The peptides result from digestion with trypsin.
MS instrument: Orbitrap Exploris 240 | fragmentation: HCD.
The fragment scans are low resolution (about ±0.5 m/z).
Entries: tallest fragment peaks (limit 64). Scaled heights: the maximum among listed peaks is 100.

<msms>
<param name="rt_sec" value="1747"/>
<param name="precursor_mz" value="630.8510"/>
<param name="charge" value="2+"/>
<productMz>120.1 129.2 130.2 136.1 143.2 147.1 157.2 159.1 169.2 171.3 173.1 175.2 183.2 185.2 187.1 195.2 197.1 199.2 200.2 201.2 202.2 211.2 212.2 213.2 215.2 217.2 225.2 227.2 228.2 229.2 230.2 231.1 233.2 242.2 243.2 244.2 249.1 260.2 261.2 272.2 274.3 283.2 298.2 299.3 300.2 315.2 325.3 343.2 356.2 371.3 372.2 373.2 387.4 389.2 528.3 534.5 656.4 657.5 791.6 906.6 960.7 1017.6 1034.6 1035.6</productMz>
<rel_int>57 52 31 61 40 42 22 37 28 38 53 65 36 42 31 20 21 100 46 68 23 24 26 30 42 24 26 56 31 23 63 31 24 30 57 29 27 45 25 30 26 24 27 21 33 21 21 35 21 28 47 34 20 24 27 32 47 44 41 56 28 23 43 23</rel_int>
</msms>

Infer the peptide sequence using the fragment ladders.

For precursor m/z 630.8510 and charge 2+: neutral mass 1259.687 Da.

y ladder (C-terminus first), start = water + proton (19.018):
y1 175.2: +156.2 = R
y2 274.3: +99.1 = V
y3 387.4: +113.1 = L/I
y4 534.5: +147.1 = F
y6 791.6: +257.1 = perhaps A + W, or E + K/Q, or R + T (order unknown)
y7 906.6: +115.0 = D
y8 1034.6: +128.0 = K/Q
Step from the last y ion to MH+: 226.1 = perhaps E + P, or L/I + L/I (order unknown)

What the steps support is [226.1 Da](K/Q)D[257.1 Da]FLVR; they leave the rest open. Mass does not tell L from I, so L stands for either.

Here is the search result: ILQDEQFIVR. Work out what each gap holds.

IL accounts for the 226.1 gap (calc. 226.168).
EQ accounts for the 257.1 gap (calc. 257.101).
Peptide mass: 1259.687 Da (calculated).

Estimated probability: 99%
Matched peaks:
175.2 → y(1)
274.3 → y(2)
387.4 → y(3)
534.5 → y(4)
791.6 → y(6)
906.6 → y(7)
1034.6 → y(8)
227.2 → b(2)
157.2 → y(1)-H2O
1017.6 → y(8)-NH3
199.2 → a(2)
120.1 → imm F
1035.6 → y(8)+i